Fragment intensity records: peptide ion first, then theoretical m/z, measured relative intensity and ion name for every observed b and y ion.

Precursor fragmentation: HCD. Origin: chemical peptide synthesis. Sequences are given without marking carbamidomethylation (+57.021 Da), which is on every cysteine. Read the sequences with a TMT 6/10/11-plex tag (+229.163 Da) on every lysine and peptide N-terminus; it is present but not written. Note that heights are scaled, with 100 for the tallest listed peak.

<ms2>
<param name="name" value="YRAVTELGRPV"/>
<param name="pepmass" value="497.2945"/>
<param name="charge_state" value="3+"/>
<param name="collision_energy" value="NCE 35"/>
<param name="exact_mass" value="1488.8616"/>
<mzs>118.086 215.139 271.176 275.171 310.690 360.224 371.240 393.234 410.748 428.262 475.269 531.811 541.346 560.322 638.372 670.388 771.436 870.504 941.541 949.530</mzs>
<intensities>3 100 5 32 13 5 3 16 11 55 66 32 74 47 8 37 50 11 8 3</intensities>
<assignment>"y1" "y2" "y5(2+)" "b2(2+)" "b3(2+)" "b4(2+)" "y3" "b1" "b5(2+)" "y4" "b6(2+)" "b7(2+)" "y5" "b8(2+)" "b9(2+)" "y6" "y7" "y8" "y9" "b6"</assignment>
</ms2>

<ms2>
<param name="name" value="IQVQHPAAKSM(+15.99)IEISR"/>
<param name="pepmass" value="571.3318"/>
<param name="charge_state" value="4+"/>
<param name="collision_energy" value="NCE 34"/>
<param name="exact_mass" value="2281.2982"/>
<mzs>175.119 262.151 343.254 375.235 418.253 466.779 471.313 477.966 483.276 502.298 504.278 506.977 528.962 537.817 555.989 570.381 593.683 604.847 617.362 636.697 640.366 647.358 674.392 675.884 698.440 703.403 724.411 792.940 835.499 851.429</mzs>
<intensities>9 1 7 8 41 3 36 4 52 8 5 1 7 4 3 37 1 4 7 4 12 1 4 15 96 3 100 7 20 1</intensities>
<assignment>"y1" "y2" "b1" "y3" "b5(2+)" "b6(2+)" "b2" "b9(3+)" "y11(3+)" "b7(2+)" "y4" "b10(3+)" "y12(3+)" "b8(2+)" "b11(3+)" "b3" "b12(3+)" "y8(2+)" "y5" "b13(3+)" "y9(2+)" "y15(3+)" "b14(3+)" "y10(2+)" "b4" "b15(3+)" "y11(2+)" "y12(2+)" "b5" "y7"</assignment>
</ms2>

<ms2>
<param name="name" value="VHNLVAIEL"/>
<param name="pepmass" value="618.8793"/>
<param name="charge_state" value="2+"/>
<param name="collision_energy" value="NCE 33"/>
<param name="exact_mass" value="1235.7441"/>
<mzs>132.102 261.145 329.239 347.216 374.229 396.750 432.269 466.298 488.811 553.332 580.340 693.424 792.493 863.530 976.614</mzs>
<intensities>2 6 2 77 4 66 100 5 6 6 8 12 16 24 6</intensities>
<assignment>"y1" "y2" "b1" "b4(2+)" "y3" "b5(2+)" "b6(2+)" "b2" "b7(2+)" "b8(2+)" "b3" "b4" "b5" "b6" "b7"</assignment>
</ms2>

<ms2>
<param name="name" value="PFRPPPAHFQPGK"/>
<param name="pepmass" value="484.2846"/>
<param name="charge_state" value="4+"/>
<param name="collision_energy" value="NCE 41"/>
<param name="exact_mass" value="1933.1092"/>
<mzs>265.679 315.700 364.226 376.276 377.220 412.753 433.297 461.279 474.291 496.798 530.350 565.327 630.393 638.861 658.409 992.588</mzs>
<intensities>14 8 10 44 4 11 64 18 9 100 100 57 10 3 2 23</intensities>
<assignment>"y3(2+)" "b3(2+)" "b4(2+)" "y1" "b8(3+)" "b5(2+)" "y2" "b6(2+)" "b2" "b7(2+)" "y3" "b8(2+)" "b3" "b9(2+)" "y4" "b7"</assignment>
</ms2>

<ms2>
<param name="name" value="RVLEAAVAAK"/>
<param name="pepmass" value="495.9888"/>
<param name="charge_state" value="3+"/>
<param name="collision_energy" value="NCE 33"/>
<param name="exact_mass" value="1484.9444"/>
<mzs>193.639 259.679 364.237 376.276 399.755 435.274 447.313 484.808 518.350 520.327 555.845 617.418 688.456 727.466 759.493 798.503 869.541 968.609 1039.646</mzs>
<intensities>3 2 26 34 17 53 68 45 100 29 7 21 8 4 7 9 21 5 2</intensities>
<assignment>"b1(2+)" "y3(2+)" "b4(2+)" "y1" "b5(2+)" "b6(2+)" "y2" "b7(2+)" "y3" "b8(2+)" "b9(2+)" "y4" "y5" "b4" "y6" "b5" "b6" "b7" "b8"</assignment>
</ms2>

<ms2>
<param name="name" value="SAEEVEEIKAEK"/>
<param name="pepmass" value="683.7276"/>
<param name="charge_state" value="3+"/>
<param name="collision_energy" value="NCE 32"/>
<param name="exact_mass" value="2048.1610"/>
<mzs>317.202 376.276 388.239 467.310 505.318 517.282 523.852 576.355 588.374 646.325 652.895 702.429 737.414 745.393 766.950 772.932 831.472 837.454 866.990 874.436 933.613 1003.478 1046.697 1116.562 1175.740 1304.783</mzs>
<intensities>28 60 20 46 23 33 100 59 71 42 25 49 78 27 41 28 30 62 52 45 22 56 9 17 5 5</intensities>
<assignment>"b1" "y1" "b2" "y4(2+)" "y2" "b3" "y5(2+)" "y3" "y6(2+)" "b4" "y7(2+)" "y8(2+)" "b9(2+)" "b5" "y9(2+)" "b10(2+)" "y10(2+)" "b11(2+)" "y11(2+)" "b6" "y4" "b7" "y5" "b8" "y6" "y7"</assignment>
</ms2>

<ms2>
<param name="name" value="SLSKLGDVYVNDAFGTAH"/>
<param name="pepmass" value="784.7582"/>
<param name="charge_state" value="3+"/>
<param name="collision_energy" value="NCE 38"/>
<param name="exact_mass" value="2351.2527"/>
<mzs>156.077 227.114 317.202 328.162 385.183 430.286 437.792 494.334 517.318 522.845 532.251 580.358 603.289 629.892 711.424 760.958 817.980 874.576 875.493 911.012 984.546 1013.057 1159.709 1258.777</mzs>
<intensities>100 17 4 4 7 3 6 2 2 2 3 61 3 30 34 12 6 1 31 8 2 1 4 1</intensities>
<assignment>"y1" "y2" "b1" "y3" "y4" "b2" "b4(2+)" "b5(2+)" "b3" "b6(2+)" "y5" "b7(2+)" "y6" "b8(2+)" "b9(2+)" "b10(2+)" "b11(2+)" "b4" "b12(2+)" "b13(2+)" "b14(2+)" "b15(2+)" "b7" "b8"</assignment>
</ms2>

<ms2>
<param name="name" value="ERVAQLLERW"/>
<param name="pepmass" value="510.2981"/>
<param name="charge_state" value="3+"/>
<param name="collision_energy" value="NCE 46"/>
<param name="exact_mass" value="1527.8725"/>
<mzs>205.097 258.161 343.213 359.213 361.198 407.243 463.785 490.241 515.314 520.327 584.848 603.325 685.419 716.409 813.478 844.468 915.505 926.562 1014.573</mzs>
<intensities>22 42 15 32 38 100 39 17 10 19 11 35 18 31 42 10 22 15 15</intensities>
<assignment>"y1" "b2(2+)" "b4(2+)" "b1" "y2" "b5(2+)" "b6(2+)" "y3" "b2" "b7(2+)" "b8(2+)" "y4" "b4" "y5" "b5" "y6" "y7" "b6" "y8"</assignment>
</ms2>

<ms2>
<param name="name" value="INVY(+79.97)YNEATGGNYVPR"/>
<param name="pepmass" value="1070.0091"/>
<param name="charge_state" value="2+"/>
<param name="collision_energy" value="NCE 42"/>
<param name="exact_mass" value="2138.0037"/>
<mzs>175.119 272.172 343.254 371.240 457.297 534.303 556.366 648.346 705.368 762.389 799.395 863.437 934.474 962.459 1063.517 1076.502 1177.560 1205.544 1276.581 1340.623 1867.847</mzs>
<intensities>40 79 73 17 100 15 43 5 6 15 21 7 25 7 5 9 10 7 3 8 1</intensities>
<assignment>"y1" "y2" "b1" "y3" "b2" "y4" "b3" "y5" "y6" "y7" "b4" "y8" "y9" "b5" "y10" "b6" "y11" "b7" "b8" "y12" "b14"</assignment>
</ms2>

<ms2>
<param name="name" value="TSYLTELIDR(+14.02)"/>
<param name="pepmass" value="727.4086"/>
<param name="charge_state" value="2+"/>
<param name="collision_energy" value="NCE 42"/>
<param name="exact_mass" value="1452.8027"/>
<mzs>189.135 304.162 331.218 417.246 418.250 530.330 581.313 659.372 694.397 760.420 795.445 873.504 924.488 1036.567 1037.572 1123.599 1150.656 1265.683</mzs>
<intensities>100 8 17 4 20 13 26 3 17 6 12 5 21 3 9 5 1 2</intensities>
<assignment>"y1" "y2" "b1" "y3" "b2" "y4" "b3" "y5" "b4" "y6" "b5" "y7" "b6" "y8" "b7" "y9" "b8" "b9"</assignment>
</ms2>

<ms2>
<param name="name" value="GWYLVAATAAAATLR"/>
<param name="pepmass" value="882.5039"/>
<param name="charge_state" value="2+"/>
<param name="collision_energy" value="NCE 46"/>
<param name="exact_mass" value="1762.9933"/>
<mzs>175.119 287.192 288.203 389.251 473.271 531.325 602.362 636.334 673.399 749.418 774.447 845.484 848.487 916.521 919.524 990.561 1015.589 1091.609 1128.674 1291.737</mzs>
<intensities>71 100 15 6 77 7 4 82 8 69 4 6 31 10 15 6 8 2 5 3</intensities>
<assignment>"y1" "b1" "y2" "y3" "b2" "y5" "y6" "b3" "y7" "b4" "y8" "y9" "b5" "y10" "b6" "b7" "y11" "b8" "y12" "y13"</assignment>
</ms2>

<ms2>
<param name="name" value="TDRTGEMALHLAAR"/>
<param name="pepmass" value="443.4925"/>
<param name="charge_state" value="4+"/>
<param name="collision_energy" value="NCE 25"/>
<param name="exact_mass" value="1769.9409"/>
<mzs>175.119 284.172 317.193 430.277 442.575 445.232 446.245 447.898 485.592 510.753 546.271 567.336 602.813 671.343</mzs>
<intensities>7 27 33 60 7 7 7 40 7 7 40 13 100 13</intensities>
<assignment>"y1" "y5(2+)" "y3" "y4" "y12(3+)" "b6(2+)" "b2" "b10(3+)" "b11(3+)" "b7(2+)" "b8(2+)" "y5" "b9(2+)" "b10(2+)"</assignment>
</ms2>

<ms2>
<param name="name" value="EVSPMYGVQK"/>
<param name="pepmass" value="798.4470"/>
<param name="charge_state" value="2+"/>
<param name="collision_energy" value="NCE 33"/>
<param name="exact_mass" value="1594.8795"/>
<mzs>359.213 376.276 458.281 504.334 526.294 545.313 603.403 660.424 773.406 823.488 936.470 954.528 993.491 1051.581 1092.560 1138.613 1220.618 1237.681</mzs>
<intensities>100 59 78 57 9 98 12 52 28 33 22 8 17 73 17 40 13 24</intensities>
<assignment>"b1" "y1" "b2" "y2" "y7(2+)" "b3" "y3" "y4" "b5" "y5" "b6" "y6" "b7" "y7" "b8" "y8" "b9" "y9"</assignment>
</ms2>

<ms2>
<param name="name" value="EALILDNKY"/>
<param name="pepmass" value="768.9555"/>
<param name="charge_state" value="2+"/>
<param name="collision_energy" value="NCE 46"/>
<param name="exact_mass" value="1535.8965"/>
<mzs>359.213 430.250 539.339 543.334 653.382 656.418 768.409 881.493 884.529 994.577 998.572 1107.661</mzs>
<intensities>73 100 9 92 21 30 7 7 12 3 3 1</intensities>
<assignment>"b1" "b2" "y2" "b3" "y3" "b4" "y4" "y5" "b6" "y6" "b7" "y7"</assignment>
</ms2>